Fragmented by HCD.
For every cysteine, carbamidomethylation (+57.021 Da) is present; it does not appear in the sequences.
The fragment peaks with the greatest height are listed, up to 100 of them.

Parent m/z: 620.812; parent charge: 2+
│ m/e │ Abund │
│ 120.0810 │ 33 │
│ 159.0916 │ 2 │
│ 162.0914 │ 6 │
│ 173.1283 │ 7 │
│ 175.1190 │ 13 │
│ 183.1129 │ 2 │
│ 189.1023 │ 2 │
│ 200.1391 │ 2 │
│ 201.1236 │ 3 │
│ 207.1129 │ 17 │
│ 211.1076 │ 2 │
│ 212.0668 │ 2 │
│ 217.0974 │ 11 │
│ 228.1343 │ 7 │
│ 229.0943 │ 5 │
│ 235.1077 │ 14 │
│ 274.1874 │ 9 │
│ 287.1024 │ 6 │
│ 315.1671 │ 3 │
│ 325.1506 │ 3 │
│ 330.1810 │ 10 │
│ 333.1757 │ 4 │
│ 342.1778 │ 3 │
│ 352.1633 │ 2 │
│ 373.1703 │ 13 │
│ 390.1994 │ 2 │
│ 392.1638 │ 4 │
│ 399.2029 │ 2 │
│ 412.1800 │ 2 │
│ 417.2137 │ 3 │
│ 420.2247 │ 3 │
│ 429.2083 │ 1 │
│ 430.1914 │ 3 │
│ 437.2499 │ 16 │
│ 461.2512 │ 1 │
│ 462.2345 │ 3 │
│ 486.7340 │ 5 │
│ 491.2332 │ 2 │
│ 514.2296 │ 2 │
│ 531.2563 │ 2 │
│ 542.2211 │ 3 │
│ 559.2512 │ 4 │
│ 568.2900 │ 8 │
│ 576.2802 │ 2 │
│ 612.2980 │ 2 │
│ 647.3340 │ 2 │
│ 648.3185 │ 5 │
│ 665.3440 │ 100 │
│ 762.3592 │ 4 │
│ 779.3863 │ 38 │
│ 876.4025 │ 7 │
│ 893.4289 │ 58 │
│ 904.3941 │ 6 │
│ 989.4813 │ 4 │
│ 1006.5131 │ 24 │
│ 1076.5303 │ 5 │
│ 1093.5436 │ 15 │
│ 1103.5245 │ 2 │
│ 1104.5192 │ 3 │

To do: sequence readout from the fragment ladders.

The precursor appears at m/z 620.812 with charge 2+; its neutral mass is 1239.609 Da.

From the C-terminus, the y series, with water plus one proton (19.018) as its origin:
y1 175.1190: +156.1012 = R
y2 274.1874: +99.0684 = V
y3 437.2499: +163.0625 = Y
y4 568.2900: +131.0401 = M
y5 665.3440: +97.0540 = P
y6 779.3863: +114.0423 = N
y7 893.4289: +114.0426 = N
y8 1006.5131: +113.0842 = L/I
y9 1093.5436: +87.0305 = S
MH+ exceeds the last y ion by 147.07, corresponding to F

Reading the b ions from the N-terminus, with a proton (1.007) as the start:
b2 235.1077: +234.1004 = a gap (could be A + Y, or F + S, or H + P, in either order)
b4 462.2345: +227.1268 = a gap (could be A + R, or L/I + N, or Q + V, in either order)
b5 576.2802: +114.0457 = N

matched_peptide = FSLNNPMYVR; calculated_mass = 1239.607 Da. These steps cannot tell L from I.

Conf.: very strong, 99%
Fragment ions:
  120.0810 immonium F
  173.1283 internal SL-CO
  175.1190 y1
  183.1129 internal SL-H2O
  200.1391 internal LN-CO
  201.1236 internal SL
  207.1129 a2
  217.0974 b2-H2O
  228.1343 internal LN
  229.0943 internal NN
  235.1077 b2
  274.1874 y2
  315.1671 internal SLN
  330.1810 b3-H2O
  333.1757 y5++
  342.1778 internal LNN
  390.1994 y6++
  392.1638 internal PMY
  420.2247 y3-NH3
  429.2083 internal SLNN
  437.2499 y3
  462.2345 b4
  491.2332 internal PMYV
  559.2512 b5-NH3
  568.2900 y4
  576.2802 b5
  612.2980 p-NH3++
  648.3185 y5-NH3
  665.3440 y5
  762.3592 y6-NH3
  779.3863 y6
  876.4025 y7-NH3
  893.4289 y7
  989.4813 y8-NH3
  1006.5131 y8
  1093.5436 y9